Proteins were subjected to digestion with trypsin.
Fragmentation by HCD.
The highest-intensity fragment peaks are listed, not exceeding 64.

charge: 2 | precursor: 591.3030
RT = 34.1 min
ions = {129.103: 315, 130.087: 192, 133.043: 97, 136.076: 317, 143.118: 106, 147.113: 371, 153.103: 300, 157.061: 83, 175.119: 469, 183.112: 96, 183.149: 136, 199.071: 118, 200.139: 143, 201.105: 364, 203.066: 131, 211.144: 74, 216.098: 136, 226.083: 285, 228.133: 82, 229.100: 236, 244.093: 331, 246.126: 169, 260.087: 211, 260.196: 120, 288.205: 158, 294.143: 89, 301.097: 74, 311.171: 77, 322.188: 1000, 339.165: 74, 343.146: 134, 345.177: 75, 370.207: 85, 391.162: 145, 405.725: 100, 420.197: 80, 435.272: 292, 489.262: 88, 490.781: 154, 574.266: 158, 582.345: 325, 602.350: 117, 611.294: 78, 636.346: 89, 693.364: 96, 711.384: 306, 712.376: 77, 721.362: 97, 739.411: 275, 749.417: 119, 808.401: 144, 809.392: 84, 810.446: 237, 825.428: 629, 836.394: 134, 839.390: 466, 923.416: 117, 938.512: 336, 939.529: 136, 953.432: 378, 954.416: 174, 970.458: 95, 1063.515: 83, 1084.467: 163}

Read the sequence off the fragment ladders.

The neutral mass is 1180.591 Da for the 2+ precursor at m/z 591.3030.

Reading the y ions from the C-terminus, with water plus a proton (19.018) as the start:
y1 175.119: +156.101 = R
y2 288.205: +113.086 = L/I
y3 435.272: +147.067 = F
y4 582.345: +147.073 = F
y5 711.384: +129.039 = E
y6 825.428: +114.044 = N
y7 938.512: +113.084 = L/I
Last y ion to MH+: 243.09 = possibly D + Q, or E + N, or G + W (order not shown)

These steps get as far as [243.09]LNEFFLR, leaving the gaps open. I and L are not distinguished.

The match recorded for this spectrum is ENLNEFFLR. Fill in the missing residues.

243.09 = EN (calculated 243.086)
Calculated mass 1180.588 Da; observed 1180.591 Da.

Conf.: secure
Fragment annotation: 175.119 = y1 | 216.098 = a2 | 226.083 = b2-H2O | 244.093 = b2 | 288.205 = y2 | 339.165 = b3-H2O | 391.162 = int(NEF) | 435.272 = y3 | 582.345 = y4 | 711.384 = y5 | 808.401 = y6-NH3 | 825.428 = y6 | 938.512 = y7